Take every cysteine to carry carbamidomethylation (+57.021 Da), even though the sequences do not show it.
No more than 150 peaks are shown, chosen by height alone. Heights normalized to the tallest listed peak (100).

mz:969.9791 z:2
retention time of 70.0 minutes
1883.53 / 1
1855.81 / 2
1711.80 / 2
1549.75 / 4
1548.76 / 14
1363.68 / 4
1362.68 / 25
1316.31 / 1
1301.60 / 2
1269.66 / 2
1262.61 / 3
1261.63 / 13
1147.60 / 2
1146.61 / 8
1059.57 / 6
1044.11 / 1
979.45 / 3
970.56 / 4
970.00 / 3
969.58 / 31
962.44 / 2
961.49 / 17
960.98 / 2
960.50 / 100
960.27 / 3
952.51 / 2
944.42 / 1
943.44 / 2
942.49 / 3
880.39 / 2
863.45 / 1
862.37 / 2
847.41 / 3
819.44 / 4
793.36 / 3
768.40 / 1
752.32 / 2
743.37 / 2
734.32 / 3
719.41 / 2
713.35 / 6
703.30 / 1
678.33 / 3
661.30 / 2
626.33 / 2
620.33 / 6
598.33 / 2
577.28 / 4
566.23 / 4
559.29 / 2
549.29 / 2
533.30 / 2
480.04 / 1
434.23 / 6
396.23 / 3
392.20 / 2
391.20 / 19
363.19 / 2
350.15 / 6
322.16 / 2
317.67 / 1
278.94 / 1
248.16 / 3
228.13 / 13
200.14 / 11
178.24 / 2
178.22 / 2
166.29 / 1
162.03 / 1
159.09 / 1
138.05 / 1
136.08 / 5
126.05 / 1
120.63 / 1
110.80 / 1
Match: NIYWTDSVPGSVSVADTK
Estimated confidence: 99%
Modifications: none
Calculated mass: 1937.9371 Da
Error: +3.4 ppm
Cleavages seen: 13 of 17
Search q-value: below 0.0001
Protein match: Low-density lipoprotein receptor (Ldlr, P35951)
Protein positions: 487-504
Measured neutral mass: 1937.944 Da
Residues whose order the peaks leave open: N1-I2, G10-V12, T17-K18
Peak labels:
136.08  immonium Y
159.09  immonium W
200.14  a2+
228.13  b2+
248.16  y2+
322.16  int YW-CO
350.15  int YW
363.19  y3+
391.20  b3+
392.20  b3+ M+1
434.23  y4+
533.30  y5+
549.29  a4+
566.23  int YWTD
577.28  b4+
620.33  y6+
661.30  b5-NH3+
678.33  b5+
793.36  b6+
847.41  y16-H2O++
862.37  b7-H2O+
863.45  y9+
880.39  b7+
942.49  y10-H2O+
960.50  y10+
960.98  parent-H2O++
979.45  b8+
1059.57  y11+
1146.61  y12+
1261.63  y13+
1301.60  b12-H2O+
1362.68  y14+
1363.68  y14+ M+1
1548.76  y15+

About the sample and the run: Biological source: Mus musculus. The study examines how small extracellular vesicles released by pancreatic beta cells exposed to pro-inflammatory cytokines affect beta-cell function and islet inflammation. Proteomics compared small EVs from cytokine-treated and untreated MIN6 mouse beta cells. Experimental condition: strain: MIN6; material: small extracellular vesicles from beta cells. Protease used: trypsin. Instrument: Orbitrap Fusion Lumos; fragmentation: HCD.